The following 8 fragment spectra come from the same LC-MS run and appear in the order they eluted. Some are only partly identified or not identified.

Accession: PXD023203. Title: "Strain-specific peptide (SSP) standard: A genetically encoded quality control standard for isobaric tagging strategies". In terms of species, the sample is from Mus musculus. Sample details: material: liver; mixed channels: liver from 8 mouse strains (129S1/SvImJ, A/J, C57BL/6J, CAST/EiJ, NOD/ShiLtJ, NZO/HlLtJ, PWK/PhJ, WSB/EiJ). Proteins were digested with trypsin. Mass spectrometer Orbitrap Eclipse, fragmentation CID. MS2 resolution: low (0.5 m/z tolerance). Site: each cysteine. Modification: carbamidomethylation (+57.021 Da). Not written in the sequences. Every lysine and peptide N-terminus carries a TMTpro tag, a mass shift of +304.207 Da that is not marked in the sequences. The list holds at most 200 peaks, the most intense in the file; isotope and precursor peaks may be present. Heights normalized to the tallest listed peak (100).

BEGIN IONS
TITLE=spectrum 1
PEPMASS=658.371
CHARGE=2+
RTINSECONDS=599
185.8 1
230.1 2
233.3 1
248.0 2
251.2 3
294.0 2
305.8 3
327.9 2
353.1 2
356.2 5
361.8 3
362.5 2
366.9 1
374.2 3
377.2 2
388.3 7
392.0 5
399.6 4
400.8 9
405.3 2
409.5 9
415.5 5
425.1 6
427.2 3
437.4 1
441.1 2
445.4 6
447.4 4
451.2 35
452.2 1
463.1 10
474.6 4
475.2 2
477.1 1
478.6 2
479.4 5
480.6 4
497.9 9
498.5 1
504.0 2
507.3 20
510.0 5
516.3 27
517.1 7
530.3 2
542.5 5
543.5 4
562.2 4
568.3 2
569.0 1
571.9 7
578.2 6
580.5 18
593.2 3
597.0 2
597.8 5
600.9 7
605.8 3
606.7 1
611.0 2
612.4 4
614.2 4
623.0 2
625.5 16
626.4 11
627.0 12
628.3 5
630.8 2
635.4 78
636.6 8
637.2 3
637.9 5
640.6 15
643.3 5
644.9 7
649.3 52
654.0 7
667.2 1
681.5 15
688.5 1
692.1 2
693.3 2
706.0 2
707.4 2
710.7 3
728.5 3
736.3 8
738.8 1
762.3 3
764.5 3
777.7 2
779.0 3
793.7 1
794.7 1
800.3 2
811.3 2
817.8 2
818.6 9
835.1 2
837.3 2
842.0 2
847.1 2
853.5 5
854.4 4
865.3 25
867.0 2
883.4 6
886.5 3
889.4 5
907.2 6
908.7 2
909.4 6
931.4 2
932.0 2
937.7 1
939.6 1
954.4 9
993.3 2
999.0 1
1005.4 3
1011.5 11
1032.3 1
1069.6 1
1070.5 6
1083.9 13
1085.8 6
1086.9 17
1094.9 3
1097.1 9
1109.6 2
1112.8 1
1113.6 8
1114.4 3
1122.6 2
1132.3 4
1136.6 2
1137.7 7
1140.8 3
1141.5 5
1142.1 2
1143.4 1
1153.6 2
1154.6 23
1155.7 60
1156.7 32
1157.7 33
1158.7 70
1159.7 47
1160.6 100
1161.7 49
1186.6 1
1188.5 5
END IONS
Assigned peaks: y1+ 451.2, y2+ 580.5, y5+ 853.5, y6+ 954.4, b2+ 463.1, b3+ 578.2, b5+ 736.3, b6+ 865.3, b2-H2O+ 445.4, y1+ isotope 452.2
Putative IDs:
* GTS[Formyl]ASEK, probability 40%

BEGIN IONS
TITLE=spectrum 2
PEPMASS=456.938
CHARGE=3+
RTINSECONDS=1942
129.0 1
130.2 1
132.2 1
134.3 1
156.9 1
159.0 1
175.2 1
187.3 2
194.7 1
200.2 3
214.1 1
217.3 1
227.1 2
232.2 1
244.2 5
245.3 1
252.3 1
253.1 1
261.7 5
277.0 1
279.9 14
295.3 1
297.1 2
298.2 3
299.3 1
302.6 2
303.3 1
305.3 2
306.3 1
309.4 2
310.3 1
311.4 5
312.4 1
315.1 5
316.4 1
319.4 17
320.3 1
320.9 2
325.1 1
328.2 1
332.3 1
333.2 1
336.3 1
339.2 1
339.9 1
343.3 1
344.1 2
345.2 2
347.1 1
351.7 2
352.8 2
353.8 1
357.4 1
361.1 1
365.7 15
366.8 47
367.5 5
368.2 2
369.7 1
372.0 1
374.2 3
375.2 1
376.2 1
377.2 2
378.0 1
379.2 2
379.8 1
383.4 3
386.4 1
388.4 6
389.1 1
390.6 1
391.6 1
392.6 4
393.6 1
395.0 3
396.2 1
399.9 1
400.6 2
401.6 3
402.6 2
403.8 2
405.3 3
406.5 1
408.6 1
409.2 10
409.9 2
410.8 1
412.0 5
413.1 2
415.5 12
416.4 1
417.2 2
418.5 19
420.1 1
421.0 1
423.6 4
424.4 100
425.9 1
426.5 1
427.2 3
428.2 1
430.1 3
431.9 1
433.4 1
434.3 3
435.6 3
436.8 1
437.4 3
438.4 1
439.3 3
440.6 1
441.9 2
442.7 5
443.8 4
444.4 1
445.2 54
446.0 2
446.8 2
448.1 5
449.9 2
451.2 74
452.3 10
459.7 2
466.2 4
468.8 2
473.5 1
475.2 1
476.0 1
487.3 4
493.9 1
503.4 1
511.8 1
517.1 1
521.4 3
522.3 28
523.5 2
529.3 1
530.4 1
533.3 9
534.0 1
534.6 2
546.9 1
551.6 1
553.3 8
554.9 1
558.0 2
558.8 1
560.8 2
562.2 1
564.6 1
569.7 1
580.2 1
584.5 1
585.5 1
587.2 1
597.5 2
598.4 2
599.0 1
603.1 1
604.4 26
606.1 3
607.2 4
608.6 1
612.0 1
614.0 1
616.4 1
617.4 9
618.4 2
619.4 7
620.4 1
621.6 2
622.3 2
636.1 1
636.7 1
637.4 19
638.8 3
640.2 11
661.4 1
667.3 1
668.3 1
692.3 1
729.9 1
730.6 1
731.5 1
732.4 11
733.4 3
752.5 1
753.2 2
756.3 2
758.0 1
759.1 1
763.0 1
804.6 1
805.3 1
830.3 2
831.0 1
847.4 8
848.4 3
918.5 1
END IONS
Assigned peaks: y2+ 522.3, y3+ 637.4, y3++ 319.4, b2+ 533.3, b3+ 604.4, b4+ 732.4, b4++ 366.8, b5+ 847.4, b5++ 424.4, y3-H2O+ 619.4, b5-H2O++ 415.5, b1+ or y5++ 418.5, y2+ isotope 523.5, y3-H2O+ isotope 620.4, b4+ isotope 733.4, b5+ isotope 848.4
Putative IDs:
* IS[Formyl]AQDAK, probability 90%
Modified residues: formylation on S2
Molecular formula: C47[13C]14H103N11[15N]4O19
Calculated mass: 1367.7906 Da
Share of listed intensity explained: 39%
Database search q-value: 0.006
From protein: Enoyl-CoA hydratase, mitochondrial (Echs1, Q8BH95)

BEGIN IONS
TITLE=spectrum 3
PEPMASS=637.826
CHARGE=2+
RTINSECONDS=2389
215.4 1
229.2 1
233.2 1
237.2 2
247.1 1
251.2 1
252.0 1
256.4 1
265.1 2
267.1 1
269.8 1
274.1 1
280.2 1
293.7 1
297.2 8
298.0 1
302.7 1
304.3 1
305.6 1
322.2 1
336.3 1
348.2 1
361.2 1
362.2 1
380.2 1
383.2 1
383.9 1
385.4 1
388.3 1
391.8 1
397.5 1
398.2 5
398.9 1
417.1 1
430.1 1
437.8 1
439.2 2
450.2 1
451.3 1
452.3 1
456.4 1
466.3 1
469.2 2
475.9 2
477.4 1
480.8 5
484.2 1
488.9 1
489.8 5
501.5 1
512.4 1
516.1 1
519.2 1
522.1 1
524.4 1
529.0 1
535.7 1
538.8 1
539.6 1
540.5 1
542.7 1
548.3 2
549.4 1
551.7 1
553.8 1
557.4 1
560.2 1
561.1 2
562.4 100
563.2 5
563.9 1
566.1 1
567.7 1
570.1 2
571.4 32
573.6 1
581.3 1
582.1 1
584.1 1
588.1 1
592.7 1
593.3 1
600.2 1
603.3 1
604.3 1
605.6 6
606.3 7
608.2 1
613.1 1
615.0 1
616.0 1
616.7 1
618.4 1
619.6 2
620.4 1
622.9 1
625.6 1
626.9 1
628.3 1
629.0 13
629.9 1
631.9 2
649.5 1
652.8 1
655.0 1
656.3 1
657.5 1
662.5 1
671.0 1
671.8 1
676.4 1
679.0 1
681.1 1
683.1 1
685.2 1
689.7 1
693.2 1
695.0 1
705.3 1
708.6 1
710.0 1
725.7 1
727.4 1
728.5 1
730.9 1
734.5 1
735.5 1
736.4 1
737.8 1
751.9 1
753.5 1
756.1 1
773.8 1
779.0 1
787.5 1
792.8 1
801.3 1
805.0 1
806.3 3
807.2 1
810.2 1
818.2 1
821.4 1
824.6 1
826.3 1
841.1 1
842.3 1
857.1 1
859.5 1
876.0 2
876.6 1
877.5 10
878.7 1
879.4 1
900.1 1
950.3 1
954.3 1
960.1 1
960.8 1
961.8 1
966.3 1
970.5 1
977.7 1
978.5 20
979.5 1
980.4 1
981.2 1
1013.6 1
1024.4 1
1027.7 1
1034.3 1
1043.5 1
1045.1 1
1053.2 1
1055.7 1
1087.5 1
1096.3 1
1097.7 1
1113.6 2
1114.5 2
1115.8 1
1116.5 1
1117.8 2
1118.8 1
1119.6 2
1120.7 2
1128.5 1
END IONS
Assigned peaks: y2+ 297.2, y3+ 398.2, y4+ 469.2, b5+ 806.3, b6+ 877.5, b7+ 978.5, a8+ 1113.6, precursor-H2O++ 629.0, b5+ isotope 807.2, b6+ isotope 878.7, b7+ isotope 979.5
Putative IDs:
* GLETTATYD, probability 99%
Modified residues: only the fixed ones
Molecular formula: C49[13C]7H88N10[15N]2O21
Calculated mass: 1273.6363 Da
Share of listed intensity explained: 21%
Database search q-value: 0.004

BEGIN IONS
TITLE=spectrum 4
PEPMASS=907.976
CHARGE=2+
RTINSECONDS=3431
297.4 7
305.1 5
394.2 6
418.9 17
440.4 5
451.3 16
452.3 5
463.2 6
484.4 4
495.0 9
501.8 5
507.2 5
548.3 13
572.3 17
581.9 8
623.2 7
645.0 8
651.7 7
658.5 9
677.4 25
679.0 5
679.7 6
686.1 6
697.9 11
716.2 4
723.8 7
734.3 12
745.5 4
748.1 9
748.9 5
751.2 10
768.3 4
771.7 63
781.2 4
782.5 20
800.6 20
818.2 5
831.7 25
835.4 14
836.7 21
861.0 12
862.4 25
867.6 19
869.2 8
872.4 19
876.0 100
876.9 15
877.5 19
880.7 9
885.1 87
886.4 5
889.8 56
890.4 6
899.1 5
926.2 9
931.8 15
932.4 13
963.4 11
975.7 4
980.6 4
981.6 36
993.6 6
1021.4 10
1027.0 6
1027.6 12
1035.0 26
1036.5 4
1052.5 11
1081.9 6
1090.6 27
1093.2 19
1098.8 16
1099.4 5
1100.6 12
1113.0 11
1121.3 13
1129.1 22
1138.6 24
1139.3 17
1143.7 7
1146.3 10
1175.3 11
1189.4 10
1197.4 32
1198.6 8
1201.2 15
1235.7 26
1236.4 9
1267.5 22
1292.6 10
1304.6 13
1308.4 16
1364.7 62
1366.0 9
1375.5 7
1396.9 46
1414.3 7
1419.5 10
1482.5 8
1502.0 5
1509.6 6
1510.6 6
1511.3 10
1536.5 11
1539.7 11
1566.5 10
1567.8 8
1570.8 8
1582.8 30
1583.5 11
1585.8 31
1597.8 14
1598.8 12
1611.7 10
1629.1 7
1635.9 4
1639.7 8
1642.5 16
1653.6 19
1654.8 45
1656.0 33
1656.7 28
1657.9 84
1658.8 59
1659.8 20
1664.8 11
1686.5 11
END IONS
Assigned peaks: y1+ 451.3, y3+ 679.7, y5+ 980.6, y7+ 1138.6, y9+ 1396.9, b2+ 548.3, b3+ 677.4, b4+ 734.3, b5+ 835.4, b6+ 1021.4, b8+ 1235.7, b9+ 1364.7, a6+ 993.6, precursor-H2O++ 899.1, y1+ isotope 452.3
Putative IDs:
* NEEGTWS[Formyl]VEK, probability 35%

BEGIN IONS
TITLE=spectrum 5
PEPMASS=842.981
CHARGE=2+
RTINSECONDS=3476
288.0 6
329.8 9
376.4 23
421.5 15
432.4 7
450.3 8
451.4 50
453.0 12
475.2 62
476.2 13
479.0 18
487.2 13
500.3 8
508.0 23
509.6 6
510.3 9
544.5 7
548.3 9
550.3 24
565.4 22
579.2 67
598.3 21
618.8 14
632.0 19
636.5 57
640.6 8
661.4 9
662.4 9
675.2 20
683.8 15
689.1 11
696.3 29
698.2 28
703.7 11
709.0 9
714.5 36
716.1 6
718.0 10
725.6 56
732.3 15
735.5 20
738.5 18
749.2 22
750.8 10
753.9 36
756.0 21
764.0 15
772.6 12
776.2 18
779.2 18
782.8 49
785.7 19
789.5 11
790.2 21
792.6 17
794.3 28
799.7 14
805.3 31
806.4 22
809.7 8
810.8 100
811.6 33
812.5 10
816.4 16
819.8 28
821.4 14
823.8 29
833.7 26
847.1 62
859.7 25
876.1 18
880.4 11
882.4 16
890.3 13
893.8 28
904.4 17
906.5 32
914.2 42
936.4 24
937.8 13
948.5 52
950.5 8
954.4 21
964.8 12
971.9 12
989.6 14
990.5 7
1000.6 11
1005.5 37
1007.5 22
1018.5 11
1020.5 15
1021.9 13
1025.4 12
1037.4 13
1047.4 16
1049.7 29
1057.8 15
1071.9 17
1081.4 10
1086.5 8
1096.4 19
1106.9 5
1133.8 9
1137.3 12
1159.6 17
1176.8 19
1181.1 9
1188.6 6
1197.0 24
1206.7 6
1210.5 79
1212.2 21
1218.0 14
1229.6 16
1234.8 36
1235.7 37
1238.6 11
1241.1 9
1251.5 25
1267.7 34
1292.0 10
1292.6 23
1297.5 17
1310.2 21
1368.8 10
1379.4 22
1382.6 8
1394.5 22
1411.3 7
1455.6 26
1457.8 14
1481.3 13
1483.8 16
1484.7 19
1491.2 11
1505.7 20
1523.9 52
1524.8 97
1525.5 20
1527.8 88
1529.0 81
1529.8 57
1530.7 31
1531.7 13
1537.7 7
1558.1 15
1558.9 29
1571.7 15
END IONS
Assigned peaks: y1+ 451.4, y2+ 579.2, y3+ 636.5, y5+ 880.4, y8+ 1210.5, b2+ 475.2, b5+ 805.3, b6+ 936.4, b7+ 1049.7, b9+ 1234.8, a9+ 1206.7, b2+ isotope 476.2
Putative IDs:
* AVS[Formyl]SQMIGQK, probability 45%
* AVSS[Formyl]QMIGQK, probability 45%
The site of the modification is ambiguous.
From protein: Succinate--CoA ligase [ADP-forming] subunit beta, mitochondrial (Sucla2, Q9Z2I9)

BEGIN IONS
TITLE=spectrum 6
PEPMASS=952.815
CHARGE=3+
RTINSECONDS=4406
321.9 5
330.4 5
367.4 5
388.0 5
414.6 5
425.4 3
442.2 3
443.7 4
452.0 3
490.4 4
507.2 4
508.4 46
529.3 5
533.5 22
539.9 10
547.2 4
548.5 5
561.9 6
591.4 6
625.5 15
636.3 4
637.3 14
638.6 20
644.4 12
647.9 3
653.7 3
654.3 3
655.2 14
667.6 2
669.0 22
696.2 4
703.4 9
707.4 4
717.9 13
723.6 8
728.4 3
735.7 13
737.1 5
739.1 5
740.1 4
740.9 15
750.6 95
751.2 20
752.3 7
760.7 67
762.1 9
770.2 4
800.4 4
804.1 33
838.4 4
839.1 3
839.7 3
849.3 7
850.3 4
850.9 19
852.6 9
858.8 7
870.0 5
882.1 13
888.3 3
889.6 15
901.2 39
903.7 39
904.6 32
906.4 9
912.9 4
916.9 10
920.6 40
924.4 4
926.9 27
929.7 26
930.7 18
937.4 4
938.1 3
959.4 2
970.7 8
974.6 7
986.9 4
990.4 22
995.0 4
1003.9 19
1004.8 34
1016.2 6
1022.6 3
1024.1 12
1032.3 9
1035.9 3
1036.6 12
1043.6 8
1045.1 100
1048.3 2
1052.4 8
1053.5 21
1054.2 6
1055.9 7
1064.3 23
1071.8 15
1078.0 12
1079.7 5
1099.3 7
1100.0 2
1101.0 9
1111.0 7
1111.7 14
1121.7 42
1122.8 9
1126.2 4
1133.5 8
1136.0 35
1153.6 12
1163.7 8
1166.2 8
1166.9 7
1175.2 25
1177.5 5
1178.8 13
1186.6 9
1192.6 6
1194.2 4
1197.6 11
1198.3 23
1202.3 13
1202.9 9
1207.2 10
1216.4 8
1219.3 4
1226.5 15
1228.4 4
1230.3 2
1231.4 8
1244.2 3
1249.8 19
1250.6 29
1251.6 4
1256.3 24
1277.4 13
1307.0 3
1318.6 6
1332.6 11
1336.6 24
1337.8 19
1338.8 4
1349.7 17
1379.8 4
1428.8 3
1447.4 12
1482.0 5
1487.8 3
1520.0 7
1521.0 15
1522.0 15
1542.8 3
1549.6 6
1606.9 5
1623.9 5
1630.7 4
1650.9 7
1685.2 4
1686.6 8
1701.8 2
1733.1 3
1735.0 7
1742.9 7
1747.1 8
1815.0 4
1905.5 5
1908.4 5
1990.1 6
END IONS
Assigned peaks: y2+ 508.4, y3+ 637.3, y4+ 750.6, y7++ 539.9, y11+ 1520.0, y11++ 760.7, y12+ 1606.9, y12++ 804.1, y13++ 839.7, y14+ 1735.0, y17++ 1048.3, b2+ 533.5, b8+ 1121.7, b9+ 1178.8, b10+ 1249.8, b10++ 625.5, b11+ 1336.6, b11++ 669.0, b15++ 889.6, b17++ 1003.9, b18++ 1053.5, b7+ or y16++ 990.4, b8+ isotope 1122.8, b11+ isotope 1337.8
Putative IDs:
* DLGGNDNMGASPDTQQTVIEGK selected as M+1, probability 95%
Modified residues: only the fixed ones
Molecular formula: C106[13C]14H197N29[15N]4O44S
Calculated mass: 2854.4264 Da
Share of listed intensity explained: 28%
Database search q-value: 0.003
From protein: Polymeric immunoglobulin receptor (Pigr, O70570)

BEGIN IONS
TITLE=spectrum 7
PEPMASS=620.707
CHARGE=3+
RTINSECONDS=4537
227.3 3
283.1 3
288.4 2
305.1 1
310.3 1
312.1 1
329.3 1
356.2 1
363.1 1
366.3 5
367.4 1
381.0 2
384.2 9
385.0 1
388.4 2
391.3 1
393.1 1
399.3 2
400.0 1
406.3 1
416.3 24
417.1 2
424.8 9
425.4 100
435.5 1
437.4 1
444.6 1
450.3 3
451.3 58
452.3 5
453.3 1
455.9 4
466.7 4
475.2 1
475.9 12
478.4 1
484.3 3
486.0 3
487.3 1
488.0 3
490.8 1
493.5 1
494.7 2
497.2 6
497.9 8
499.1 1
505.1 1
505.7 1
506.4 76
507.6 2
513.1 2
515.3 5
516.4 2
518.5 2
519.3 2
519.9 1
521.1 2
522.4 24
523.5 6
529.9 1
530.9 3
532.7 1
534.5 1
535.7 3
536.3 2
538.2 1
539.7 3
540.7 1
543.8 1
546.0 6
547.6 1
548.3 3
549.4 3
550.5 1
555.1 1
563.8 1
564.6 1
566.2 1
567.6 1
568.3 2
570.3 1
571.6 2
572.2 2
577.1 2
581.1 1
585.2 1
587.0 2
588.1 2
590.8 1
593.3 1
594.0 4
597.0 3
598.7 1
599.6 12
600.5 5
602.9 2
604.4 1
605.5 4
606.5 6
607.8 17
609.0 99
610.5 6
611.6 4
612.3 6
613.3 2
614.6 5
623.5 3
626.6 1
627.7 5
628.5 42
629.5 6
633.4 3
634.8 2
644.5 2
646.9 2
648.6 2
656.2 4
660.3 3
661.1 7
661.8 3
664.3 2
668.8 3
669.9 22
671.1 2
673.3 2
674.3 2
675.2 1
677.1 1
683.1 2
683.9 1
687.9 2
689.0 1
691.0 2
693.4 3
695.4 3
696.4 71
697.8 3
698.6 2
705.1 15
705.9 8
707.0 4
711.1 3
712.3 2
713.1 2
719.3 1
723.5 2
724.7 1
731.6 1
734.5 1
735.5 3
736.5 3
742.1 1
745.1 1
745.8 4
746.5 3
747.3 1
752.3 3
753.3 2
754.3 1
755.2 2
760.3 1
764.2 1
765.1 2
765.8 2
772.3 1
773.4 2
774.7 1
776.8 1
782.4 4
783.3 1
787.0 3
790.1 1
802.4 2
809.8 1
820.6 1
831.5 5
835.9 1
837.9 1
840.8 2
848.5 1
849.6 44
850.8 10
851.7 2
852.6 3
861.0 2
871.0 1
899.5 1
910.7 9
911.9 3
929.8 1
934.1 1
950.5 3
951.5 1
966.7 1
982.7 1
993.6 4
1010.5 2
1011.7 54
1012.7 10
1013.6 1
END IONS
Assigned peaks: y1+ 451.3, y2+ 522.4, y3+ 623.5, y5+ 849.6, y5++ 425.4, y6++ 475.9, b2+ 515.3, b3+ 628.5, b6+ 910.7, b7+ 1011.7, b7++ 506.4, b10++ 669.9, y5-H2O+ 831.5, b11-H2O++ 696.4, y1+ isotope 452.3, b2+ isotope 516.4, y2+ isotope 523.5, b3+ isotope 629.5, b6+ isotope 911.9, b7+ isotope 1012.7
Putative IDs:
* PLLPGQTPETAK, probability 99%
Modified residues: only the fixed ones
Molecular formula: C72[13C]14H144N16[15N]4O24
Calculated mass: 1859.1013 Da
Share of listed intensity explained: 50%
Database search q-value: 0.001

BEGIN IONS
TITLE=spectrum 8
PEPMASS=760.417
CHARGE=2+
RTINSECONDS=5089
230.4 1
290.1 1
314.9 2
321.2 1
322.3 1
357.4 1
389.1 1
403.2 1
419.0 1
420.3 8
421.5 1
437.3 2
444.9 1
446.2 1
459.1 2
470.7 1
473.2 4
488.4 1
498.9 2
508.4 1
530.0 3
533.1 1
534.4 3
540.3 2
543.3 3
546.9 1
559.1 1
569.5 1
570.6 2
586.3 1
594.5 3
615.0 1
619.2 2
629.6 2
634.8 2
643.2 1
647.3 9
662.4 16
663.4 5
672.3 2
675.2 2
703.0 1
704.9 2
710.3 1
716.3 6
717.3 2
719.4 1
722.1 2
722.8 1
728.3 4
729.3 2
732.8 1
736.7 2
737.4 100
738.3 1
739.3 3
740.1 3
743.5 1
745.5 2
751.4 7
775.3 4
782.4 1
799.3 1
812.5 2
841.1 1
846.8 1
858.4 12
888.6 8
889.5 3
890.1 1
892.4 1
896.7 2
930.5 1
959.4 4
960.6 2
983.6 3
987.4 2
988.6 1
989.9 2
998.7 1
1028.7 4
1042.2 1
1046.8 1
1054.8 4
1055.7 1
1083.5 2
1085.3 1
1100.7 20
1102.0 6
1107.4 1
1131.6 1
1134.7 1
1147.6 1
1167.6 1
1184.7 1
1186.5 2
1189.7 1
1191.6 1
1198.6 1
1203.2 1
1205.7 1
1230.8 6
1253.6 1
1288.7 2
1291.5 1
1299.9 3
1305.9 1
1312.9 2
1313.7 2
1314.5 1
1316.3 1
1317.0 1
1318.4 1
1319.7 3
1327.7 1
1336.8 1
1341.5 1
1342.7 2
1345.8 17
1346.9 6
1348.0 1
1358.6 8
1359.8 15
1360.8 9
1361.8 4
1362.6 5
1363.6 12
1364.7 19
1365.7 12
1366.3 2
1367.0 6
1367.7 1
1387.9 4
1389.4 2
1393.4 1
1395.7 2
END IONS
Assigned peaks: y8+ 858.4, y9+ 987.4, y10+ 1100.7, b1+ 420.3, b3+ 662.4, b5+ 888.6, b9+ 1230.8, b10+ 1345.8, y5-H2O+ 543.3, y7-NH3+ 728.3, b1+ isotope 421.5, b3+ isotope 663.4, y7-NH3+ isotope 729.3, b5+ isotope 889.5, y9+ isotope 988.6, b10+ isotope 1346.9
Putative IDs:
* DLELLAS[Formyl]GVDR, probability 85%
Modified residues: formylation on S7
Molecular formula: C59[13C]7H111N15[15N]2O23
Calculated mass: 1518.8214 Da
Share of listed intensity explained: 23%
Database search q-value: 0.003
From protein: Complement C3 (C3, P01027)